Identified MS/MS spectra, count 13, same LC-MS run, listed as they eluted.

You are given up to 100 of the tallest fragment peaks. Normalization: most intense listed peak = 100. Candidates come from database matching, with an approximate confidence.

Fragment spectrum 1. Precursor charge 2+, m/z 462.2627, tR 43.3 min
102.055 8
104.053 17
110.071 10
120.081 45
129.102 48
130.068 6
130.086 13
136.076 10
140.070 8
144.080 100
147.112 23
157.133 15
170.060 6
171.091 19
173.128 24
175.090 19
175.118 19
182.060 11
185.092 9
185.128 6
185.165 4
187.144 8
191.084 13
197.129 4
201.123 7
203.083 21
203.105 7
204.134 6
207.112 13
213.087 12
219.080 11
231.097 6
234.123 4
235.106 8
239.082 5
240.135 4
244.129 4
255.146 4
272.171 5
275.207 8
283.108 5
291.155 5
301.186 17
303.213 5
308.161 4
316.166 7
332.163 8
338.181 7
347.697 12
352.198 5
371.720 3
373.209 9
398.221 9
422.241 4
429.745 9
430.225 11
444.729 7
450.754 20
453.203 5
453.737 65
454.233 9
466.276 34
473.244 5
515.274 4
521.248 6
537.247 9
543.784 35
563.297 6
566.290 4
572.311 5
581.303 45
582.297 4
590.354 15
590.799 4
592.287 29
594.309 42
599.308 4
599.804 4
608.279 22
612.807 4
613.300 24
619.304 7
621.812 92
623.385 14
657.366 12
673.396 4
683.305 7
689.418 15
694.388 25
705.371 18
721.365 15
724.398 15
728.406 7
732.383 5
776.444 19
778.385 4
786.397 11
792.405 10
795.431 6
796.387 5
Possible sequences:
  FSVSIDKK: 0.90
Calculated mass: 922.5124 Da
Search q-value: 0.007
Fragment matches:
- y1 +K, 147.11
- y2 +K, 275.21
- y5 +SID, 590.35
- y6 +V, 689.42
- y7 +S, 776.44
- b2 +FS, 235.11
- y1-H2O, 129.10
- y1-NH3, 130.09
- y3-NH3, 373.21
- b3-H2O, 316.17
- a2, 207.11
- imm(F), 120.08
Probable co-eluting peptide: M[Oxidation]AIANTMR (2+), giving y1 175.12, b2 219.08, b3 332.16, y4 521.25, y5 592.29, y6 705.37

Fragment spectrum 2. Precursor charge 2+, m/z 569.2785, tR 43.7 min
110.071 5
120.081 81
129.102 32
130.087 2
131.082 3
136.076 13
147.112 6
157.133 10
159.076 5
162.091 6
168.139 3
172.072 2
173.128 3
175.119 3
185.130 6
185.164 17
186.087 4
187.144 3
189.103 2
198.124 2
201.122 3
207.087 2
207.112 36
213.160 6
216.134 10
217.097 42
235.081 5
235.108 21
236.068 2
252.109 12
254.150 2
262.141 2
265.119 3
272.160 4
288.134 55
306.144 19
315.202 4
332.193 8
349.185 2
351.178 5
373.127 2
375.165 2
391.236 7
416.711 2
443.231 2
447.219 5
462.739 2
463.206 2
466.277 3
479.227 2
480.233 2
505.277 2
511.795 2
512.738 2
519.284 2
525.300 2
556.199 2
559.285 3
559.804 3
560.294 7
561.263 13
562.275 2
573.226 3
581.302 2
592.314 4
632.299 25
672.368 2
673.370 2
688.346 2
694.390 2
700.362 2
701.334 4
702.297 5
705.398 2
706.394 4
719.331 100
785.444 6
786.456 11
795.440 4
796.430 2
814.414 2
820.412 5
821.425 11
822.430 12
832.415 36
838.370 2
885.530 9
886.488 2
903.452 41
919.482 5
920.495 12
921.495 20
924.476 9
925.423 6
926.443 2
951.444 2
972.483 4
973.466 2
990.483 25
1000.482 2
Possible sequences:
  FSALSANDNAK: 0.99
Calculated mass: 1136.5462 Da
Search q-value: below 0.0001
Fragment matches:
- y1 +K, 147.11
- y3 +NA, 332.19
- y4 +D, 447.22
- y5 +N, 561.26
- y6 +A, 632.30
- y7 +S, 719.33
- y8 +L, 832.42
- y8^2, 416.71
- y9 +A, 903.45
- y10 +S, 990.48
- b2 +FS, 235.11
- b3 +A, 306.14
- y1-H2O, 129.10
- y1-NH3, 130.09
- y2-NH3, 201.12
- y10-H2O, 972.48
- y10-NH3, 973.47
- b2-H2O, 217.10
- b3-H2O, 288.13
- b6-H2O, 559.29
- a2, 207.11
- int(SA-CO), 131.08
- int(AL-CO), 157.13
- int(SA), 159.08
- int(AL), 185.13
- int(AN), 186.09
- int(SAL-H2O), 254.15
- int(SAL), 272.16
- imm(F), 120.08
Probable co-eluting peptide: VIETIDYRK (2+), giving b2 213.16, y3 466.28, y4 581.30, y5 694.39, y6 795.44, y7 924.48

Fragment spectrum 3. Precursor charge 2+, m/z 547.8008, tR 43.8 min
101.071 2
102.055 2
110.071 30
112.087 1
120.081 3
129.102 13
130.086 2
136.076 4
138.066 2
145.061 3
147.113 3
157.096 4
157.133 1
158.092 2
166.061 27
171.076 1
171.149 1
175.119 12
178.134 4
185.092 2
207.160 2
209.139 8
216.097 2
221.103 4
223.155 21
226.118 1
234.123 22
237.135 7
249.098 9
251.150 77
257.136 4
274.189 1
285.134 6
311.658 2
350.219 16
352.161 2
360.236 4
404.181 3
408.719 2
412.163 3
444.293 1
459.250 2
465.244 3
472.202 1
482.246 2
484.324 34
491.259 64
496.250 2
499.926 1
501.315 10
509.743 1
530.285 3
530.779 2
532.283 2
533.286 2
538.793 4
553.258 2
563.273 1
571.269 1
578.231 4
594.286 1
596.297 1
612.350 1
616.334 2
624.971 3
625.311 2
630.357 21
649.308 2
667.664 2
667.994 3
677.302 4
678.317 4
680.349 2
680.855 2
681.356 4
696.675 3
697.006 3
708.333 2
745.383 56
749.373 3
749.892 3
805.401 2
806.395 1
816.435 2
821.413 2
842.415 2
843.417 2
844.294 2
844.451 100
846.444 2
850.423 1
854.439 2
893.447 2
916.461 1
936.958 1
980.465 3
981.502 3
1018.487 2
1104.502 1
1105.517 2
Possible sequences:
  LHVDEGAVVR: 0.99
Calculated mass: 1093.5880 Da
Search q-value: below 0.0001
Fragment matches:
- y1 +R, 175.12
- y2 +V, 274.19
- y4 +AV, 444.29
- y5 +G, 501.32
- y6 +E, 630.36
- y7 +D, 745.38
- y8 +V, 844.45
- y9 +H, 981.50
- y9^2, 491.26
- b2 +LH, 251.15
- b3 +V, 350.22
- b4 +D, 465.24
- b5 +E, 594.29
- b8 +GAV, 821.41
- y1-NH3, 158.09
- y6-H2O, 612.35
- a2, 223.16
- prec-H2O^2, 538.79
- int(HV-CO), 209.14
- int(HV), 237.14
- int(HVD), 352.16
- imm(E), 102.06
- imm(H), 110.07
- imm(R-NH3), 112.09
Probable co-eluting peptide: HFHISPDKVENC[Carbamidomethyl]R (3+), giving b2 285.13, y4 578.23, y5 677.30, y6 805.40, y9 1104.50

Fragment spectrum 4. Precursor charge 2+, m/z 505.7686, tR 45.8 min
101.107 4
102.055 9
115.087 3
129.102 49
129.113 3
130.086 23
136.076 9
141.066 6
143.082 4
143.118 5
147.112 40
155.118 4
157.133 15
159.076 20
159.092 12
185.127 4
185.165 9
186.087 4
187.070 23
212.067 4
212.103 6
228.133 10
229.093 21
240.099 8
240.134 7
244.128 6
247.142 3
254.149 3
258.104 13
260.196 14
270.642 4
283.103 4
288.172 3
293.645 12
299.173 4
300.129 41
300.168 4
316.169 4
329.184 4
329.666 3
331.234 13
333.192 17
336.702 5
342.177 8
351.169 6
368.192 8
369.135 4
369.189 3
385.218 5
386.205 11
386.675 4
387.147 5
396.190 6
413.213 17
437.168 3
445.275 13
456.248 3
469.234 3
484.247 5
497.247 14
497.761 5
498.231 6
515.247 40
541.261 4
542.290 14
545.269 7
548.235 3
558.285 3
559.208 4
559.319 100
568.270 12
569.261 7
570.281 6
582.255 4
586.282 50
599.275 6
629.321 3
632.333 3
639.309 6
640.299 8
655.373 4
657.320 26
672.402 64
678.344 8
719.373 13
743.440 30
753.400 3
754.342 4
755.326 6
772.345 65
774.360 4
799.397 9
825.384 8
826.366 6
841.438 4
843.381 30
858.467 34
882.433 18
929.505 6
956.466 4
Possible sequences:
  KYSDAIWK: 0.90
Calculated mass: 1009.5233 Da
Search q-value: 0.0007
Fragment matches:
- y1 +K, 147.11
- y2 +W, 333.19
- y5 +DAI, 632.33
- y6 +S, 719.37
- y7 +Y, 882.43
- b6, 678.34
- y1-H2O, 129.10
- y1-NH3, 130.09
- b5-NH3, 548.24
- a1, 101.11
- imm(Y), 136.08
- imm(W), 159.09
Probable co-eluting peptide: KEQEAADALNNAIK (3+), giving y2 260.20, y3 331.23, b3 386.21, y4 445.28, b4 515.25, y5 559.32, b5 586.28, b6 657.32, y6 672.40, y7 743.44, b7 772.35, b8 843.38, y8 858.47, y9 929.51, b9 956.47

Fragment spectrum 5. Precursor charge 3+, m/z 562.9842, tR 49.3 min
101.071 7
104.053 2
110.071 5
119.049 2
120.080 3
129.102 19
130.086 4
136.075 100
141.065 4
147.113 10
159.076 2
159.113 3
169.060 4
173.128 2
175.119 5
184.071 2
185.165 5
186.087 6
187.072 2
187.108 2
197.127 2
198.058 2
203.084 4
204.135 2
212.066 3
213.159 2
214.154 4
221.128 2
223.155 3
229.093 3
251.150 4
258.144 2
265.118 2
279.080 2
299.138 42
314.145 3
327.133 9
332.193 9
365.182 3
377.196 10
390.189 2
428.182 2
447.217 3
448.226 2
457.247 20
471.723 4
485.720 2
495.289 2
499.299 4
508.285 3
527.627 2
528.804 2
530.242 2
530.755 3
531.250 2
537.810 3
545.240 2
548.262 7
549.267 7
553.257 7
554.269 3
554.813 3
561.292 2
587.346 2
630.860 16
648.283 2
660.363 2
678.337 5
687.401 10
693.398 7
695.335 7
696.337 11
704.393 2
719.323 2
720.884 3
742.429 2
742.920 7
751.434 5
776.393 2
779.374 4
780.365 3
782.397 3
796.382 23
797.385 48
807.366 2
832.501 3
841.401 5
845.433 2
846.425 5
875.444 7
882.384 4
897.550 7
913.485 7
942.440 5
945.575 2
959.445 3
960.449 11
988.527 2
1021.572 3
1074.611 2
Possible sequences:
  ANQISVEIKNDLSKK: 0.90
Calculated mass: 1685.9312 Da
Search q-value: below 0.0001
Fragment matches:
- y1 +K, 147.11
- y6, 704.39
- y8 +IK, 945.58
- y9 +E, 1074.61
- y9^2, 537.81
- y10^2 +V, 587.35
- y11^2 +S, 630.86
- y12^2 +I, 687.40
- y13^2 +Q, 751.43
- b2 +AN, 186.09
- b3 +Q, 314.15
- y1-H2O, 129.10
- y1-NH3, 130.09
- y9-H2O^2, 528.80
- y13-H2O^2, 742.43
- y13-NH3^2, 742.92
- b2-NH3, 169.06
- imm(Q), 101.07
Probable co-eluting peptide: YYTFTDGQK (2+), giving b2 327.13, y3 332.19, b3 428.18, y4 447.22, y6 695.34, y7 796.38, y8 959.45

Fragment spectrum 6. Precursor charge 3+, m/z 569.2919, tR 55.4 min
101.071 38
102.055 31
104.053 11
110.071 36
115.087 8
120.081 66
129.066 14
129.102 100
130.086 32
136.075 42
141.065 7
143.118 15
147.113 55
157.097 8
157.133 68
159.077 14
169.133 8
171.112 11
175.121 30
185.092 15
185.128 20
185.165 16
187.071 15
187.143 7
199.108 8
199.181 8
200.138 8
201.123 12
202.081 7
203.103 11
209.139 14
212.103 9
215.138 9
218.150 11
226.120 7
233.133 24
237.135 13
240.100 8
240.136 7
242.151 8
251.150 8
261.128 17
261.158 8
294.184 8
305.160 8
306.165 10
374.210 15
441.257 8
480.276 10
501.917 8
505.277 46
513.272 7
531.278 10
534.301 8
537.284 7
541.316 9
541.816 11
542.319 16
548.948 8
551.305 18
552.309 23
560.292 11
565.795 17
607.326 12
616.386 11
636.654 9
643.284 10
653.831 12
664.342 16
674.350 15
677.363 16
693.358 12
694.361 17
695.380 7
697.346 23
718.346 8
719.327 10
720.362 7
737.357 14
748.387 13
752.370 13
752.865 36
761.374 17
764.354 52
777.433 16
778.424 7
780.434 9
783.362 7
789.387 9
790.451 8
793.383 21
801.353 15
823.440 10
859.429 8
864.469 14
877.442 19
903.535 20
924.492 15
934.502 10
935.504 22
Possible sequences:
  ALQSGTSHFLGQNFAK: 0.99
Calculated mass: 1704.8584 Da
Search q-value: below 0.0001
Fragment matches:
- y1 +K, 147.11
- y2 +A, 218.15
- y4^2 +NF, 240.14
- y5 +Q, 607.33
- y6 +G, 664.34
- y7 +L, 777.43
- y8 +F, 924.49
- y9^2 +H, 531.28
- y12^2 +GTS, 653.83
- y13^2 +S, 697.35
- y14^2 +Q, 761.37
- b2 +AL, 185.13
- y1-H2O, 129.10
- y1-NH3, 130.09
- y2-H2O, 200.14
- y2-NH3, 201.12
- y10-H2O^2, 565.80
- y14-H2O^2, 752.37
- y14-NH3^2, 752.87
- a2, 157.13
- imm(Q), 101.07
- imm(H), 110.07
- imm(F), 120.08

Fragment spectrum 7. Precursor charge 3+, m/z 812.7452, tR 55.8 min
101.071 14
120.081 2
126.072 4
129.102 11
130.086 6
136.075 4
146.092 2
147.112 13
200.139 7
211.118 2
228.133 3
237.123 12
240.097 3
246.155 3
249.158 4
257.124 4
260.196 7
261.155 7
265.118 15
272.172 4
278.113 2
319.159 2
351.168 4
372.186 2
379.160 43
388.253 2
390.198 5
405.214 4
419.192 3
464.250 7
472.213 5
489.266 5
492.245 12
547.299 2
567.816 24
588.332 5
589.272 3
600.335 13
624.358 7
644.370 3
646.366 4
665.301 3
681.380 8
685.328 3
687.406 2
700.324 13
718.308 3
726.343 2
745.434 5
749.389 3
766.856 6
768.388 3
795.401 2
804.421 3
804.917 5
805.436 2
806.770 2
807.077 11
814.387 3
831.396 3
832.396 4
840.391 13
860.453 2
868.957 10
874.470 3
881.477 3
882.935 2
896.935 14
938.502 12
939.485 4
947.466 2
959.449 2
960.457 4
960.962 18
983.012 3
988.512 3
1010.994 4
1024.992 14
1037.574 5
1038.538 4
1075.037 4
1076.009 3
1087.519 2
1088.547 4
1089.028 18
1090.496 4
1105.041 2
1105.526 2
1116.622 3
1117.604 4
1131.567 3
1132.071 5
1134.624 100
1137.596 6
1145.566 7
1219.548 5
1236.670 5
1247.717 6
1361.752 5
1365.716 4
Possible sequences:
  AREDIDQQQREYFLQQQIK: 0.99
Calculated mass: 2435.2193 Da
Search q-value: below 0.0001
Fragment matches:
- y1 +K, 147.11
- y2 +I, 260.20
- y3 +Q, 388.25
- y5 +QQ, 644.37
- y13^2, 868.96
- y15^2 +ID, 983.01
- y17^2 +ED, 1105.04
- b4, 472.21
- b6 +ID, 700.32
- b11^2, 685.33
- b12^2 +Y, 766.86
- b13^2 +F, 840.39
- b14^2 +L, 896.94
- b15^2 +Q, 960.96
- b16^2 +Q, 1024.99
- b17^2 +Q, 1089.03
- b18^2 +I, 1145.57
- y1-H2O, 129.10
- y1-NH3, 130.09
- b2-NH3, 211.12
- prec-NH3^3, 807.08
- imm(Q), 101.07
- imm(F), 120.08
- imm(Y), 136.08
Probable co-eluting peptide: TYNLPVGGHVVVENK (2+), giving y2 261.16, b2 265.12, b3 379.16, y3 390.20, y4 489.27, b4 492.25, y5 588.33, y6 687.41, y8 881.48, y9 938.50, y10 1037.57, b10 1038.54, y11 1134.62, b11 1137.60, b12 1236.67, y13 1361.75, b13 1365.72

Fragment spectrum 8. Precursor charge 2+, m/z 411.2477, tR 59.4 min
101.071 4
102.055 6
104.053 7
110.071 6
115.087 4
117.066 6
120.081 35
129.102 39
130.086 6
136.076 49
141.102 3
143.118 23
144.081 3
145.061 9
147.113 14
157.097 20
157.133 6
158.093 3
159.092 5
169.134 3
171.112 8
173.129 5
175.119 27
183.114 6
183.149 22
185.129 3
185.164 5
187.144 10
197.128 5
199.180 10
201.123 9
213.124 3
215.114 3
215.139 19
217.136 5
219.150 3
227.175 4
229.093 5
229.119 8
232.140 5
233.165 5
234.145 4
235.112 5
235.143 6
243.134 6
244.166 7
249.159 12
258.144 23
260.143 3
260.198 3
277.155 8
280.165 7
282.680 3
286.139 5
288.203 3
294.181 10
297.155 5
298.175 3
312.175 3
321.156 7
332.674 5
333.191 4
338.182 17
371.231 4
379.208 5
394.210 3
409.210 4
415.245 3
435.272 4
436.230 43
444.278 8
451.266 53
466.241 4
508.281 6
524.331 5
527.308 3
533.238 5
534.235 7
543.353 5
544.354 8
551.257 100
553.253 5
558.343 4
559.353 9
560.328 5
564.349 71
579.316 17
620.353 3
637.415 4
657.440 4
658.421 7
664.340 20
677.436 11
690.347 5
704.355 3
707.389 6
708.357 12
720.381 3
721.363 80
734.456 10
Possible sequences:
  SGLLIYR: 0.99
Calculated mass: 820.4807 Da
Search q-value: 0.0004
Fragment matches:
- y1 +R, 175.12
- y2 +Y, 338.18
- y3 +I, 451.27
- y4 +L, 564.35
- y4^2, 282.68
- y5 +L, 677.44
- y6 +G, 734.46
- b2 +SG, 145.06
- b3 +L, 258.14
- b4 +L, 371.23
- y1-NH3, 158.09
- y2-NH3, 321.16
- a2, 117.07
- imm(Y), 136.08

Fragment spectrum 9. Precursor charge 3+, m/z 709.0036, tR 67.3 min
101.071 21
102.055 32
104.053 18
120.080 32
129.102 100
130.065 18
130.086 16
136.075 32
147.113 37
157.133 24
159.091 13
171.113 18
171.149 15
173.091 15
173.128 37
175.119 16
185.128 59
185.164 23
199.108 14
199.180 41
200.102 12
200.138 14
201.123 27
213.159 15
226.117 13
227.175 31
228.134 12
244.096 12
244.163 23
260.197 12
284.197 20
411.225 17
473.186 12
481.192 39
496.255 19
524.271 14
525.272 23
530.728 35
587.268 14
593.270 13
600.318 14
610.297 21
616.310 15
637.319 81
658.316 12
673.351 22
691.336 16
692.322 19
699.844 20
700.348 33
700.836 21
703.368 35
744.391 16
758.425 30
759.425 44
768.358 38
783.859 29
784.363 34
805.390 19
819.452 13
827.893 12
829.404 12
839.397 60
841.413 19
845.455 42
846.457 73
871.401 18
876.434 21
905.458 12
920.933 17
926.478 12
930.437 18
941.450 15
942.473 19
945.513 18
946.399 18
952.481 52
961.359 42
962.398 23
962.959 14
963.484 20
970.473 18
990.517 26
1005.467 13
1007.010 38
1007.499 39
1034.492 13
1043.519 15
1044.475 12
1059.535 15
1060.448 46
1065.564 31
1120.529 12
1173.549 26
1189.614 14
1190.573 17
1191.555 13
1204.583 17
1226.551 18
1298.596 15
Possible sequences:
  FAHM[Oxidation]NSQEVIIAMPEYTK: 0.90
Calculated mass: 2124.0020 Da
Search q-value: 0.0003
Fragment matches:
- y1 +K, 147.11
- y3 +YT, 411.23
- y5 +PE, 637.32
- y6 +M, 768.36
- y7 +A, 839.40
- y8 +I, 952.48
- y9 +I, 1065.56
- b8^2, 481.19
- b9 +V, 1060.45
- b9^2, 530.73
- b10^2 +I, 587.27
- y1-H2O, 129.10
- y1-NH3, 130.09
- imm(Q), 101.07
- imm(E), 102.06
- imm(M), 104.05
- imm(F), 120.08
- imm(Y), 136.08

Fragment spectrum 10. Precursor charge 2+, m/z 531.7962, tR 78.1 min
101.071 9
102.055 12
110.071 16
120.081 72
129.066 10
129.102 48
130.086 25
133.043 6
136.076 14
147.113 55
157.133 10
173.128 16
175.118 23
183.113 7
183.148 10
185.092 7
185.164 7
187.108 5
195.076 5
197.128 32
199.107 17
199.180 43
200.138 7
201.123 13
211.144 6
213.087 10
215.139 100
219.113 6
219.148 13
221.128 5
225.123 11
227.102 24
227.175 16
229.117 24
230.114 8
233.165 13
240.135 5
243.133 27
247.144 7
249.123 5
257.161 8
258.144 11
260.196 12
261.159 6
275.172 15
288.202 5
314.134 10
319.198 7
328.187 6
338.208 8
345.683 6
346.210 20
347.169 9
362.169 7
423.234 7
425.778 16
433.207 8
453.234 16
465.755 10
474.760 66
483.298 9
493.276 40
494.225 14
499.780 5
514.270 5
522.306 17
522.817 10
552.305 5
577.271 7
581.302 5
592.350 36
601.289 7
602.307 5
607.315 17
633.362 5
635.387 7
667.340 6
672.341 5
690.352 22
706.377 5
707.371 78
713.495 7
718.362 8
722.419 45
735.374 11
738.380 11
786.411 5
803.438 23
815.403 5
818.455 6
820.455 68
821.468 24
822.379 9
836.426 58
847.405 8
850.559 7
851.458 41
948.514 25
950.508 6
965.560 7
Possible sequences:
  EILDVFAQK: 0.99
Calculated mass: 1061.5757 Da
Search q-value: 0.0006
Fragment matches:
- y1 +K, 147.11
- y2 +Q, 275.17
- y3 +A, 346.21
- y4 +F, 493.28
- y4^2, 247.14
- y5 +V, 592.35
- y6 +D, 707.37
- y7 +L, 820.46
- b2 +EI, 243.13
- y1-H2O, 129.10
- y1-NH3, 130.09
- y2-H2O, 257.16
- y2-NH3, 258.14
- b2-H2O, 225.12
- b3-H2O, 338.21
- b4-H2O, 453.23
- b5-H2O, 552.31
- a1, 102.06
- a2, 215.14
- int(LDV), 328.19
- int(FAQ), 347.17
- int(DVF), 362.17
- int(DVFA), 433.21
- imm(Q), 101.07
- imm(F), 120.08

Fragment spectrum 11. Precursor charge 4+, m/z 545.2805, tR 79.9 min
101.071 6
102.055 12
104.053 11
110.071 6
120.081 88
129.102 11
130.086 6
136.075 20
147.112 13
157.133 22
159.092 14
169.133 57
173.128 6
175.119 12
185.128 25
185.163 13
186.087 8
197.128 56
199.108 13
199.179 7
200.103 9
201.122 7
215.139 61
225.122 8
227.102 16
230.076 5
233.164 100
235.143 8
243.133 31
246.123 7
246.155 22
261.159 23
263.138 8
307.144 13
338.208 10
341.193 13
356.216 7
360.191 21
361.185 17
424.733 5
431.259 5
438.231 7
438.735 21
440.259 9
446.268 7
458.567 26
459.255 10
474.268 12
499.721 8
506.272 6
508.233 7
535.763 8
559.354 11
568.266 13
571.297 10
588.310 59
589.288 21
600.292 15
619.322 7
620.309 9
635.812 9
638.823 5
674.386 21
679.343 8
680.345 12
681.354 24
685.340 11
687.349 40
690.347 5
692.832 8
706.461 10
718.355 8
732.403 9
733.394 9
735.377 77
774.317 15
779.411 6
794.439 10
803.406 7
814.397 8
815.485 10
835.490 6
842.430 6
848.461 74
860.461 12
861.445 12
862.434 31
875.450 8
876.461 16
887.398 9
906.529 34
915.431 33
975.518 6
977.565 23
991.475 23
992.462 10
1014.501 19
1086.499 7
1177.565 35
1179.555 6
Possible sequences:
  TTHVELLNAIAQLSHQDC[Carbamidomethyl]K: 0.90
Calculated mass: 2177.0899 Da
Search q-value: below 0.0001
Fragment matches:
- y1 +K, 147.11
- y2 +C[Carbamidomethyl], 307.14
- y6, 774.32
- y7 +L, 887.40
- y8^2 +Q, 508.23
- y9 +A, 1086.50
- y10^2 +I, 600.29
- y11^2 +A, 635.81
- y12^2 +N, 692.83
- b5, 568.27
- b6 +L, 681.35
- b7 +L, 794.44
- y1-H2O, 129.10
- y1-NH3, 130.09
- y8-NH3^2, 499.72
- imm(Q), 101.07
- imm(E), 102.06
- imm(H), 110.07
Probable co-eluting peptide: EILFNIDAR (2+), giving y1 175.12, b2 243.13, y2 246.16, b3 356.22, y3 361.19, y4 474.27, y5 588.31, y6 735.38, y7 848.46

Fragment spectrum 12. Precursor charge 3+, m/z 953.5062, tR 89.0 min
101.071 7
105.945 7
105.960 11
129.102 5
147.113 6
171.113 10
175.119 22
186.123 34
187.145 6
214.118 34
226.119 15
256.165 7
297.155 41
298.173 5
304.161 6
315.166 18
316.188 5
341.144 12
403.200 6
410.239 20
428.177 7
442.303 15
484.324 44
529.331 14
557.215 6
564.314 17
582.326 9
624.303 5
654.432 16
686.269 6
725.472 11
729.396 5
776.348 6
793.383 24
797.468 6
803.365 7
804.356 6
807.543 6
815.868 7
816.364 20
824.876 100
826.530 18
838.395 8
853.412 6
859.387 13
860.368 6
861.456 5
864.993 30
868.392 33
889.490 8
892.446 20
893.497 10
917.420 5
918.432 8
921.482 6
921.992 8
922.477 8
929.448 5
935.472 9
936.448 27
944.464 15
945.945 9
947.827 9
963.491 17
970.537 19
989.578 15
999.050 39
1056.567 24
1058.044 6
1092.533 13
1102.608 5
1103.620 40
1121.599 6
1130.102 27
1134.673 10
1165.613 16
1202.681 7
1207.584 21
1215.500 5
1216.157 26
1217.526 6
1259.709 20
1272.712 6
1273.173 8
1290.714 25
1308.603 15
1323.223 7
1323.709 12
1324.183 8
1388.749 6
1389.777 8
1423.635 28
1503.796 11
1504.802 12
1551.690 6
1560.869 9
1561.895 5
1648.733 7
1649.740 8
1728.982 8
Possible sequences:
  NVTITAFDGPNPAGNVGVQINHISPVVK: 0.90
Calculated mass: 2857.5086 Da
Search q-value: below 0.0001
Fragment matches:
- y1 +K, 147.11
- y4 +PVV, 442.30
- y5 +S, 529.33
- y10, 1134.67
- y15, 1560.87
- y17 +PA, 1728.98
- y17^2, 864.99
- y19^2 +PN, 970.54
- y20^2 +G, 999.05
- y21^2 +D, 1056.57
- y22^2 +F, 1130.10
- y24^2 +TA, 1216.16
- y26^2 +TI, 1323.22
- b2 +NV, 214.12
- b3 +T, 315.17
- b23^2, 1165.61
- y1-H2O, 129.10
- y5-H2O^2, 256.17
- y9-NH3, 989.58
- y22-NH3^2, 1121.60
- b3-H2O, 297.16
- b4-H2O, 410.24
- b6-H2O, 582.33
- b7-H2O, 729.40
- a2, 186.12
- prec-NH3^3, 947.83
- int(PAG), 226.12
- int(TIT), 316.19
- imm(Q), 101.07

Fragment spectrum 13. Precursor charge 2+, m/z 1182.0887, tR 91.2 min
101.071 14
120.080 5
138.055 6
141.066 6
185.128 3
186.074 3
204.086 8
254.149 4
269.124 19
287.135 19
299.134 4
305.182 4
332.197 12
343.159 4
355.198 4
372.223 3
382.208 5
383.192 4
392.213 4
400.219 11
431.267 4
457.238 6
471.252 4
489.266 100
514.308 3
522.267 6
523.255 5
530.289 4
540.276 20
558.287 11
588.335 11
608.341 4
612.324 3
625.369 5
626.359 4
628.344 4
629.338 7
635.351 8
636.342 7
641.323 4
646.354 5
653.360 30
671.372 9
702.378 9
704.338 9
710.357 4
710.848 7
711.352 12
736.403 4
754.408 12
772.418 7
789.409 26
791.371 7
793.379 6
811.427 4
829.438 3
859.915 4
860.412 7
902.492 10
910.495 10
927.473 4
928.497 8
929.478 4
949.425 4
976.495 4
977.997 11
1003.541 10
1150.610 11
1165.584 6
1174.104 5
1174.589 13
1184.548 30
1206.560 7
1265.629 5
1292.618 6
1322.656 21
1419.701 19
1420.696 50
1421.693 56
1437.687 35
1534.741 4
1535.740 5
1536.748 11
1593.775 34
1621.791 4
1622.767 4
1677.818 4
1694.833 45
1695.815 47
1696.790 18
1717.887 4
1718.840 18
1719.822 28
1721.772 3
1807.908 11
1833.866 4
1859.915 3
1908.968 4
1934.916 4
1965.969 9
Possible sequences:
  ALFVTNPSNPPSYALSPETMAR: 0.90
Calculated mass: 2362.1627 Da
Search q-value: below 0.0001
Fragment matches:
- y6, 704.34
- y7 +S, 791.37
- y13, 1419.70
- y13^2, 710.36
- b2 +AL, 185.13
- b3 +F, 332.20
- b4 +V, 431.27
- b6 +TN, 646.35
- b6-H2O, 628.34
- imm(F), 120.08

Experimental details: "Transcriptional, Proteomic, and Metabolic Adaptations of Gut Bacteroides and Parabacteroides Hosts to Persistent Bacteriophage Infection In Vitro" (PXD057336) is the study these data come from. The digest was prepared with trypsin. Instrument used: Orbitrap Exploris 480. Fragmentation used: HCD.